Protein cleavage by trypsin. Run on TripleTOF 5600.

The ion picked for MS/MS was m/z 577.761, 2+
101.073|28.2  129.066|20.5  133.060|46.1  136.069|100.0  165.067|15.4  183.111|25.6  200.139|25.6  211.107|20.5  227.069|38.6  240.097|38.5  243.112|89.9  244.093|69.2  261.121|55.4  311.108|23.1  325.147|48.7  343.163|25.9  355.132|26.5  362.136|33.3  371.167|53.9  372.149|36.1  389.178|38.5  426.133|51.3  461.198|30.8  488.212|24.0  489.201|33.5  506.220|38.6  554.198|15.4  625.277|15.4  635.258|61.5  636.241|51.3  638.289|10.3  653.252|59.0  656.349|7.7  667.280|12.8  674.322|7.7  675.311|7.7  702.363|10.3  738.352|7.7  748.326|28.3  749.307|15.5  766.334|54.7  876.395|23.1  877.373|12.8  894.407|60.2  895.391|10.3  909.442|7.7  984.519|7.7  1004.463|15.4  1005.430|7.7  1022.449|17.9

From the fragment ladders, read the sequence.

A precursor at m/z 577.761 with charge 2+ means a neutral mass of 1153.507 Da.

y series read C-terminus first; origin at water plus a proton (19.018):
y1 133.060: +114.042 = N
y2 261.121: +128.061 = Q
y3 389.178: +128.057 = Q
Last y -> MH+ (whole peptide): 765.34 = a gap (residues unknown)

b ladder as read from the N-terminus, with a proton (1.007) as the base:
b 343.163: +342.156 = a gap (residues unknown)
b 506.220: +163.057 = Y
b 653.252: +147.032 = M(+15.99)
b 766.334: +113.082 = L/I
b 894.407: +128.073 = Q
b 1022.449: +128.042 = Q
The whole peptide (MH+ - H2O) lies 114.06 above the last b ion, matching N

Combined: <gap 342.156>YM(+15.99)LQQN. These steps give only the mass of each gap. Mass does not tell L from I, so L stands for either.

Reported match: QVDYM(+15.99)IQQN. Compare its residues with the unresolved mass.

QVD weighs 342.154, for the gap of 342.156.
Its calculated mass is 1153.507 Da, and the precursor gives 1153.507.

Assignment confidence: 0.99
Peak annotations: 101.073 [a1]; 133.060 [y1]; 200.139 [a2]; 211.107 [b2-NH3]; 244.093 [y2-NH3]; 261.121 [y2]; 325.147 [b3-H2O]; 343.163 [b3]; 371.167 [y3-H2O]; 372.149 [y3-NH3]; 389.178 [y3]; 426.133 [internal-DYM(+15.99)]; 488.212 [b4-H2O]; 489.201 [b4-NH3]; 506.220 [b4]; 635.258 [b5-H2O]; 636.241 [b5-NH3]; 653.252 [b5]; 748.326 [b6-H2O]; 749.307 [b6-NH3]; 766.334 [b6]; 876.395 [b7-H2O]; 877.373 [b7-NH3]; 894.407 [b7]; 1004.463 [b8-H2O]; 1005.430 [b8-NH3]; 1022.449 [b8]